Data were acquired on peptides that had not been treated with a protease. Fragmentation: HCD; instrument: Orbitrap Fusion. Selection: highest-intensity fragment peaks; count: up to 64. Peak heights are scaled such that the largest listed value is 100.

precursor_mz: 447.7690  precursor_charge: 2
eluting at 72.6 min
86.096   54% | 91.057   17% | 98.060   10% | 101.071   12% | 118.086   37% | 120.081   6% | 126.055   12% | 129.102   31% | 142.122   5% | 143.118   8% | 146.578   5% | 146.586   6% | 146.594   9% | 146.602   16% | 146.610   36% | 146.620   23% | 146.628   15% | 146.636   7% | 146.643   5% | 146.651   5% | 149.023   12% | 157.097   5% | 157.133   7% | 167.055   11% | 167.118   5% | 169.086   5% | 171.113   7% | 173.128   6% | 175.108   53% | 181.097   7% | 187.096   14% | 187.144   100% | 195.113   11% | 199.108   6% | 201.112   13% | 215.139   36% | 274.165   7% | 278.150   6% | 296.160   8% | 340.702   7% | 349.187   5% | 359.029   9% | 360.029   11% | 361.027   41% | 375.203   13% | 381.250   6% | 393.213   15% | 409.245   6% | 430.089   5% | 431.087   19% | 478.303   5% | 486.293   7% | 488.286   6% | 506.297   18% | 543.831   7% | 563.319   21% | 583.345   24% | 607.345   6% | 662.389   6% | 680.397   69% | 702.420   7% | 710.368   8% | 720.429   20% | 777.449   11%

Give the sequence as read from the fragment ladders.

From precursor m/z 447.7690 and charge 2+, the neutral mass comes to 893.523 Da.

Take water plus a proton (19.018) as the start and read the y series from the C-terminus:
y1 118.086: +99.068 = V
y2 175.108: +57.022 = G
y? 486.293: +311.185 = unidentified residues
y? 583.345: +97.052 = P
y? 680.397: +97.052 = P
From the last y ion to the whole peptide (MH+): 214.13 = a gap consistent with L/I + T

Here is the b series, read from the N-terminus and starting from a proton (1.007):
b2 215.139: +214.132 = a gap consistent with L/I + T
b4 409.245: +194.106 = tentatively P + P
b5 506.297: +97.052 = P
b6 607.345: +101.048 = T
b7 720.429: +113.084 = L/I
b8 777.449: +57.020 = G
MH+ minus water minus the last b ion: 99.07 = V

So far the sequence reads <214.132>PPPTLGV, with masses in place of the unread parts. L stands for leucine or isoleucine, which have the same mass.

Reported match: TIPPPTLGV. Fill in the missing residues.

- TI: calculated 214.132, observed 214.132
Calculated mass 893.522 Da; observed 893.523 Da.

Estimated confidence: secure
Assignments: 187.144 a2; 680.397 y7; 86.096 imm. L/I; 175.108 y2; 118.086 y1; 215.139 b2; 583.345 y6; 563.319 int. PPPTLG; 720.429 b7; 506.297 b5; 393.213 int. PPPT; 195.113 int. PP; 777.449 b8; 296.160 int. PPT; 143.118 int. LG-CO; 486.293 y5; 702.420 b7-H2O; 181.097 int. PT-H2O; 171.113 int. LG; 278.150 int. PPT-H2O; 488.286 b5-H2O; 199.108 int. PT; 662.389 y7-H2O; 409.245 b4; 607.345 b6; 381.250 a4; 478.303 a5; 167.118 int. PP-CO; 157.097 y2-H2O